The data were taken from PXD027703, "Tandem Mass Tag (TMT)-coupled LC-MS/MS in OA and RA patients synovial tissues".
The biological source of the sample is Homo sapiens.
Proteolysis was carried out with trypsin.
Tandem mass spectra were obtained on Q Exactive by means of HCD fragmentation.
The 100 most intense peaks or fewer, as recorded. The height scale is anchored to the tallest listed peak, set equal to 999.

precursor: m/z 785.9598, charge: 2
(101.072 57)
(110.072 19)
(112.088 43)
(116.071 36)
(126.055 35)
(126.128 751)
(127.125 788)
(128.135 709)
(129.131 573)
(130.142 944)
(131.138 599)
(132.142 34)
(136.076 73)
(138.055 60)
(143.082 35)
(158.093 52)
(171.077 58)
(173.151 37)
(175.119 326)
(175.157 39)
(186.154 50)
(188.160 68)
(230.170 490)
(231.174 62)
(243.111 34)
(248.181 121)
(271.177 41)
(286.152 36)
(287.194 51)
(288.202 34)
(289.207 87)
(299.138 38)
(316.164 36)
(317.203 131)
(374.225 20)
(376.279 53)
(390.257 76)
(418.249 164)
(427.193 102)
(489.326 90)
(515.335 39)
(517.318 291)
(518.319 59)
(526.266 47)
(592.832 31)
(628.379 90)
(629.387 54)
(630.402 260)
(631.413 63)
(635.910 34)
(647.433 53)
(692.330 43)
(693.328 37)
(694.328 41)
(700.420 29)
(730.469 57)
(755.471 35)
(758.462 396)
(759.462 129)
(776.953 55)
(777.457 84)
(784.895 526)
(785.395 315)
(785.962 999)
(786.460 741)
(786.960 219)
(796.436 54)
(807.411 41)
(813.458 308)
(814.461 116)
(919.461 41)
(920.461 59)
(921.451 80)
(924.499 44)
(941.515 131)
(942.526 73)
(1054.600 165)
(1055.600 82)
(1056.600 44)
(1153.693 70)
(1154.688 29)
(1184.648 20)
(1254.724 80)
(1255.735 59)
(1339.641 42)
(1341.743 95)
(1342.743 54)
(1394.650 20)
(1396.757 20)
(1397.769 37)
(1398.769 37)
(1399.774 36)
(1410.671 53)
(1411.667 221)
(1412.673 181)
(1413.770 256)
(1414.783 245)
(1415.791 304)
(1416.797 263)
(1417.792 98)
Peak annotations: 101.072 is imm(Q); 112.088 is imm(R-NH3); 126.128 is reporter ion; 127.125 is reporter ion; 128.135 is reporter ion; 129.131 is reporter ion; 130.142 is reporter ion; 131.138 is reporter ion; 132.142 is reporter ion isotope; 158.093 is y1-NH3+; 175.119 is y1+; 230.170 is cleaved tag; 231.174 is cleaved tag isotope; 243.111 is int(NQ); 271.177 is y2-NH3+; 288.202 is y2+; 289.207 is a1+; 299.138 is int(PSN); 317.203 is b1+; 390.257 is a2+; 418.249 is b2+; 427.193 is int(QPSN); 489.326 is a3+; 515.335 is y4+; 517.318 is b3+; 518.319 is b3+ isotope; 526.266 is int(PSNQV); 630.402 is b4+; 730.469 is a5+; 758.462 is b5+; 759.462 is b5+ isotope; 776.953 is parent-H2O++; 777.457 is parent-H2O++ isotope; 785.962 is parent++; 786.460 is parent++ isotope; 786.960 is parent++ 2nd isotope; 796.436 is y7-NH3+; 813.458 is y7+; 814.461 is y7+ isotope; 941.515 is y8+; 942.526 is y8+ isotope; 1054.600 is y9+; 1055.600 is y9+ isotope; 1056.600 is y9+ 2nd isotope; 1184.648 is b9+; 1254.724 is y11+; 1255.735 is y11+ isotope
Candidates:
1) (tmt)-STVLQPSNQVLR | 0.99
Modified residues: a TMT 6/10/11-plex tag on the N-terminus | Molecular formula: C65[13C]4H120N19[15N]O21 | Monoisotopic mass: 1569.9041 Da | Precursor error: +0.6 ppm | Explained intensity: 70% | Bonds covered: 9 of 11 | Protein match: Vinexin (SORBS3, O60504) | Residues: 217-228 | Species: Homo sapiens